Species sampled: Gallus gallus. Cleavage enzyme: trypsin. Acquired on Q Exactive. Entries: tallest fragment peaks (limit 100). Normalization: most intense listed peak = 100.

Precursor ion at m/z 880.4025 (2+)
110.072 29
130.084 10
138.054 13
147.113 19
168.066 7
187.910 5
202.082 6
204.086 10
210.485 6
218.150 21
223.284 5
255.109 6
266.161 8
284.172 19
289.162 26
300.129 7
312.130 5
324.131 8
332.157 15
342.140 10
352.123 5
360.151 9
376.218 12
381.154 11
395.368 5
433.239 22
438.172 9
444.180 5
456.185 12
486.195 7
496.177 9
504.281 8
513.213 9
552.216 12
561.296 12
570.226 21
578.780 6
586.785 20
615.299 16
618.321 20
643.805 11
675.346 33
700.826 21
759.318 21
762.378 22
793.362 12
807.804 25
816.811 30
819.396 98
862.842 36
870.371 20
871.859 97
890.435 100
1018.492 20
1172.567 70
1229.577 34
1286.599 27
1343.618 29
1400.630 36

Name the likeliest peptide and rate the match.
* SSGGAGGGGPGQAGSGGGAGSAAK, high, 99%

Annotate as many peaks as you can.
147.113: y1, 218.150: y2, 376.218: y4, 433.239: y5, 504.281: y6, 561.296: y7, 618.321: y8, 675.346: y9, 762.378: y10, 819.396: y11, 890.435: y12, 1018.492: y13, 1172.567: y15, 586.785: y15^2, 1229.577: y16, 615.299: y16^2, 1286.599: y17, 643.805: y17^2, 1343.618: y18, 1400.630: y19, 700.826: y19^2, 793.362: y22^2, 360.151: b5, 870.371: b12, 130.084: y1-17, 342.140: b5-18, 456.185: b7-18, 513.213: b8-18, 570.226: b9-18, 332.157: a5, 202.082: int(SGG)